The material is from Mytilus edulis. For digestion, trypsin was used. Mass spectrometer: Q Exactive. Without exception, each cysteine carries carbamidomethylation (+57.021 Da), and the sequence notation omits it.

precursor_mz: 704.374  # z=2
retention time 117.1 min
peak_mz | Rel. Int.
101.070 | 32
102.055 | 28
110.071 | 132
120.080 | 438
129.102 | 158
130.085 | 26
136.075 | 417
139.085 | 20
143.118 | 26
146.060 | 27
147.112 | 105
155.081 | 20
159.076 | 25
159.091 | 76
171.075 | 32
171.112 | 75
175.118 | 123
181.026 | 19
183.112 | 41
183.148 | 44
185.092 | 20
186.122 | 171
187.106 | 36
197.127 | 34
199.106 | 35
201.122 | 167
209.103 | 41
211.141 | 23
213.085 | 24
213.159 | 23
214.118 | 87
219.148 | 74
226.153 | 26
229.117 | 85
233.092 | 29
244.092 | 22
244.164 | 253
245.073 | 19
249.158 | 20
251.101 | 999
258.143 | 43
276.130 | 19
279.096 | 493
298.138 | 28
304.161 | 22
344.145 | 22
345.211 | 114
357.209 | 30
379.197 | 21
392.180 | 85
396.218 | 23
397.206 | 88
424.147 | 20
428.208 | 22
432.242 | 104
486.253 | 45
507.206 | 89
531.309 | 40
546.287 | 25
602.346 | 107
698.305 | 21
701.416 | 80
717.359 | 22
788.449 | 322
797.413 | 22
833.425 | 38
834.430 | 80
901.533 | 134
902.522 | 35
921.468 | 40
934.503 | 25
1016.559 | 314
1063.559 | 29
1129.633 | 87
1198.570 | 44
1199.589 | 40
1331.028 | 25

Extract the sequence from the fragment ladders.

The precursor sits at m/z 704.374 with charge 2+, so the neutral mass is 1406.733 Da.

Starting from water plus a proton (19.018), the y series reads from the C-terminus:
y1 147.112: +128.094 = K
y2 244.164: +97.052 = P
y3 345.211: +101.047 = T
y4 432.242: +87.031 = S
y5 531.309: +99.067 = V
y6 602.346: +71.037 = A
y7 701.416: +99.070 = V
y8 788.449: +87.033 = S
y9 901.533: +113.084 = L/I
y10 1016.559: +115.026 = D
y11 1129.633: +113.074 = L/I
Difference between MH+ and the last y ion: 278.11 = a gap (could be D + Y, or F + M, in either order)

In the b series, reading runs from the N-terminus and begins at a proton (1.007):
b2 279.096: +278.089 = a gap (could be D + Y, or M + M(+15.99), in either order)
b3 392.180: +113.084 = L/I
b4 507.206: +115.026 = D

So far the sequence reads (278.089 Da)LDLSVAVSTPK, with masses in place of the unread parts. L stands for leucine or isoleucine, which have the same mass.

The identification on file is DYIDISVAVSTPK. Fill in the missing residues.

278.089: DY, 278.090 by calculation
Peptide mass: 1406.729 Da (calculated).

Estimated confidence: secure, 99%
Fragment matches: y1 (147.112) | y2 (244.164) | y3 (345.211) | y4 (432.242) | y5 (531.309) | y6 (602.346) | y7 (701.416) | y8 (788.449) | y9 (901.533) | y10 (1016.559) | y11 (1129.633) | b2 (279.096) | b3 (392.180) | b4 (507.206) | y1-H2O (129.102) | y1-NH3 (130.085) | y2-H2O (226.153) | a2 (251.101) | internal VA-CO (143.118) | internal VA (171.112) | internal IS-H2O (183.112) | internal SV (187.106) | internal TP (199.106) | internal IS (201.122) | internal ID (229.117) | internal SVA (258.143) | internal SVAV (357.209) | imm. Y (136.075)